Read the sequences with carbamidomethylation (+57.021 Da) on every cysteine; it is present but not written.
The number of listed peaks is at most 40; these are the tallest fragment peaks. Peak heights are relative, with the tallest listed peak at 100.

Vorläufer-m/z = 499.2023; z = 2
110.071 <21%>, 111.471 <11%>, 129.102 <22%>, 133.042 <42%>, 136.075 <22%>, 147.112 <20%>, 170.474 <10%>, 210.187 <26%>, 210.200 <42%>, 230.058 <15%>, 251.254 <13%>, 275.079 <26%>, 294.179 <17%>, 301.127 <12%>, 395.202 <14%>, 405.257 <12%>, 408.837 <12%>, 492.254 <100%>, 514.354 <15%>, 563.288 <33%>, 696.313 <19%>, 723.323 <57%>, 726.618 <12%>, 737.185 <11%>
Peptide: CNCAPGYR
Probability correct: 0.99
Next best: none
Mods: only the fixed ones
Elemental formula: C39H60N14O13S2
Calculated mass: 996.3906 Da
Precursor mass error: -0.5 ppm
Protein: Fibropellin-1-like (LOC116291536, A0A6P8HDS9)
Position in protein: 214-221
Precursor neutral mass: 996.390 Da
Order taken from the database: C1-N2, G6-R8
Peak annotations:
* 133.042 = a1
* 136.075 = immonium Y
* 275.079 = b2
* 395.202 = y3
* 492.254 = y4
* 563.288 = y5
* 723.323 = y6

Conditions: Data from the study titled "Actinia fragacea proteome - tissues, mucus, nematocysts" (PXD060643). The sample was prepared from Actinia fragacea. Sample conditions: extract: SDT buffer protein extract, trypsin digest. Peptides were produced with trypsin as the protease. Instrument for these spectra: Q Exactive HF.